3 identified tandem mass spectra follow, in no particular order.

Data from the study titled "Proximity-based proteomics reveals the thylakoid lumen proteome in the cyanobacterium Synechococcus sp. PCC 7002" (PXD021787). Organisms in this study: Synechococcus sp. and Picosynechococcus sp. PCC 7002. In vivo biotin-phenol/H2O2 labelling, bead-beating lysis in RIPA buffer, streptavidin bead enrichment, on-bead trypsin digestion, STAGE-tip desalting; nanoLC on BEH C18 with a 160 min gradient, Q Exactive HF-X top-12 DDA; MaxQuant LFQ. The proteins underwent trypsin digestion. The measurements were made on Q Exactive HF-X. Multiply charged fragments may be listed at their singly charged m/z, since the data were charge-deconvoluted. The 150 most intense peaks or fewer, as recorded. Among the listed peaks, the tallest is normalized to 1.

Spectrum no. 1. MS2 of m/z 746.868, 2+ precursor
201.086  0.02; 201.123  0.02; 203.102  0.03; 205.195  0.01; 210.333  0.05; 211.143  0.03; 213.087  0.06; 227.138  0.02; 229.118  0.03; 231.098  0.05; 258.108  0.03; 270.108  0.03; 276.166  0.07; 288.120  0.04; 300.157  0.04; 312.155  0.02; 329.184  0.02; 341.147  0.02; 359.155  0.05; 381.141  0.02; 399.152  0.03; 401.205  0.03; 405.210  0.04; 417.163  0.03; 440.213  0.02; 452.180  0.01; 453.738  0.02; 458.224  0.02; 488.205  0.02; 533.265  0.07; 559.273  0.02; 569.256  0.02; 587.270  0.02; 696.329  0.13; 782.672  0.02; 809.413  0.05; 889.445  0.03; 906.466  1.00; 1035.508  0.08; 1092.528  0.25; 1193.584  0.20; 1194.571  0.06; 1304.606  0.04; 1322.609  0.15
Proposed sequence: AVETGEPIYQETR
Confidence in the match: 99%
PTMs: none; Explained intensity: 90%
Fragment assignments: 276.17 = y2 | 405.21 = y3 | 533.27 = y4 | 696.33 = y5 | 809.41 = y6 | 906.47 = y7 | 453.74 = y7 2+ | 1035.51 = y8 | 1092.53 = y9 | 1193.58 = y10 | 1322.61 = y11 | 300.16 = b3 | 401.21 = b4 | 458.22 = b5 | 587.27 = b6 | 889.45 = y7-NH3 | 1304.61 = y11-H2O | 440.21 = b5-H2O | 569.26 = b6-H2O | 559.27 = a6 | 201.12 = internal-VE-CO | 203.10 = internal-ET-CO | 211.14 = internal-PI | 213.09 = internal-ET-H2O | 229.12 = internal-VE | 231.10 = internal-ET | 258.11 = internal-QE | 270.11 = internal-ETG-H2O | 288.12 = internal-ETG | 341.15 = internal-QET-H2O | 359.16 = internal-QET | 417.16 = internal-ETGE

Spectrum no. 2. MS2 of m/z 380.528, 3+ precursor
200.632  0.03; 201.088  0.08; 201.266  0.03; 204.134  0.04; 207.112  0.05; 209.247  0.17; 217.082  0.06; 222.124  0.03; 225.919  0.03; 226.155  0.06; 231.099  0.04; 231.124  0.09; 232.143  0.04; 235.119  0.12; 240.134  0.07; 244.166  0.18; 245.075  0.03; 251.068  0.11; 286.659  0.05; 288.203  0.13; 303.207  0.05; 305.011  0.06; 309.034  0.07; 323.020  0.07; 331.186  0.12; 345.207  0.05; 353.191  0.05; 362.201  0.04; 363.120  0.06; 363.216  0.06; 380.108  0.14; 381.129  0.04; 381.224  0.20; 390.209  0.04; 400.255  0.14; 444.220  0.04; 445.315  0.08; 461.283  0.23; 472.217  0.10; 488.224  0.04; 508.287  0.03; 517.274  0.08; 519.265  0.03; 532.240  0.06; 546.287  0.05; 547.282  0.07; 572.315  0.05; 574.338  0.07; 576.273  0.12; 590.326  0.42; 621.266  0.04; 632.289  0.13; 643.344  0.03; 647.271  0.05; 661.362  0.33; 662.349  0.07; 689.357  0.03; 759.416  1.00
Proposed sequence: TDEEKHPGVK
Confidence in the match: 90%
PTMs: none; Explained intensity: 6%
Fragment assignments: 303.21 = y3 | 400.26 = y4 | 200.63 = y4 2+ | 217.08 = b2 | 488.22 = b9-H2O 2+

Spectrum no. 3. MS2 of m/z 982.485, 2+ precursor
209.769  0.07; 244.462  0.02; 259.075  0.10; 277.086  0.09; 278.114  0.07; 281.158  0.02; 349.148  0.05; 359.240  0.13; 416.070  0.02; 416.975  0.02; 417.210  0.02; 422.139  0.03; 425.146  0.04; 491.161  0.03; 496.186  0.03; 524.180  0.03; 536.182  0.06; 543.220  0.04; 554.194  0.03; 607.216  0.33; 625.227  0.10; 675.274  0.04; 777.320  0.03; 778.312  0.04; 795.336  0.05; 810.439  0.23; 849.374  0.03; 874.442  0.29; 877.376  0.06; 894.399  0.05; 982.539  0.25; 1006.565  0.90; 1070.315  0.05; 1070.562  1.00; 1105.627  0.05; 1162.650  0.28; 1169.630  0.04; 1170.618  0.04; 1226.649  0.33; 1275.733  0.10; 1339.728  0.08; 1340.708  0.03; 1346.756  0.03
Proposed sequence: EM[Oxidation]YNALGVPVPGM[Oxidation]VDAIR
Confidence in the match: 90%
PTMs: oxidation on M2 and oxidation on M13; Explained intensity: 86%
Fragment assignments: 359.24 = y3 | 874.44 = y8 | 1070.56 = y10 | 1169.63 = y11 | 1226.65 = y12 | 1339.73 = y13 | 277.09 = b2 | 554.19 = b4 | 625.23 = b5 | 795.34 = b7 | 894.40 = b8 | 810.44 = y8-CH4SO | 1006.57 = y10-CH4SO | 1105.63 = y11-CH4SO | 1162.65 = y12-CH4SO | 1275.73 = y13-CH4SO | 259.08 = b2-H2O | 422.14 = b3-H2O | 536.18 = b4-H2O | 607.22 = b5-H2O | 777.32 = b7-H2O | 778.31 = b7-NH3 | 877.38 = b8-NH3 | 278.11 = internal-YN | 349.15 = internal-YNA | 425.15 = internal-M[Oxidation]YN | 496.19 = internal-M[Oxidation]YNA